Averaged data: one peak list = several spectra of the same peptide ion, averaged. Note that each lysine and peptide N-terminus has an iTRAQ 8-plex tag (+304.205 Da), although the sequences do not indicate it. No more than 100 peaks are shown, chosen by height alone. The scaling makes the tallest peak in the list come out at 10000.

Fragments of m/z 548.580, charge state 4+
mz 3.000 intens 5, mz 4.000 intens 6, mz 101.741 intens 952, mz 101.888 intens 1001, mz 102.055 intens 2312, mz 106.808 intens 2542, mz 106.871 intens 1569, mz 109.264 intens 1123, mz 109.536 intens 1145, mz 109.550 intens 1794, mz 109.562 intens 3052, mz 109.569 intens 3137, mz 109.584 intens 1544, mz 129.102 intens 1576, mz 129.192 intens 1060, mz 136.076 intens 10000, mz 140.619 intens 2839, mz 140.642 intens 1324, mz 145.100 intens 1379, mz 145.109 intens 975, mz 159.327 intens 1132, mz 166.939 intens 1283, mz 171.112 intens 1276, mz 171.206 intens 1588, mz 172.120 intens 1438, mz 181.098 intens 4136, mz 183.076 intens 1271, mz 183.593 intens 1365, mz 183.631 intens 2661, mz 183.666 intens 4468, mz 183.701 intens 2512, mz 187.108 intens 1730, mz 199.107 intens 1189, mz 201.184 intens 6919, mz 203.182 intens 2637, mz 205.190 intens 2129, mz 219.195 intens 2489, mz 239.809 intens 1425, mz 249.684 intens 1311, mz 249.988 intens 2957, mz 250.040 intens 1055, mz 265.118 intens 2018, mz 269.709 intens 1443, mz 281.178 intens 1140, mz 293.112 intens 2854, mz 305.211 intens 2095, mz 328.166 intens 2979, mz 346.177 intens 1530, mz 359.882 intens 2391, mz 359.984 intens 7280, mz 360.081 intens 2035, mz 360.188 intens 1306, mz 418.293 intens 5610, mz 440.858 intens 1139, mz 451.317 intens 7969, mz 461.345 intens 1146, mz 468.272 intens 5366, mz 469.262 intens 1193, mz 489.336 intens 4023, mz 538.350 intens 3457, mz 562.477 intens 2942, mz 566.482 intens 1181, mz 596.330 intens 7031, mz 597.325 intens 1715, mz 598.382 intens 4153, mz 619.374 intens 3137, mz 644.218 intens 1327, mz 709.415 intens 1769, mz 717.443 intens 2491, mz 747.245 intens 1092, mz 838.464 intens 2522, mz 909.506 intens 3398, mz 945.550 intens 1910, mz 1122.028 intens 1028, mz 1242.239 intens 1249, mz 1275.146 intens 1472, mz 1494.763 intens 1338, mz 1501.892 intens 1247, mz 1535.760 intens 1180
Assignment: YQIEALPTFILFK (99%)
Mods: only the fixed ones
Calculated monoisotopic mass: 2190.2914 Da
Source protein: Thioredoxin Y2, chloroplastic (At1g43560, Q8L7S9)
Species: Arabidopsis thaliana
Peak annotations:
451.317  y1
598.382  y2
468.272  b1
596.330  b2
709.415  b3
838.464  b4
909.506  b5
328.166  PTF-18 internal
346.177  PTF internal
102.055  E immonium
136.076  Y immonium
305.211  whole tag
597.325  b2 M+1

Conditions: Sample from Arabidopsis thaliana. Which fragmentation method? HCD.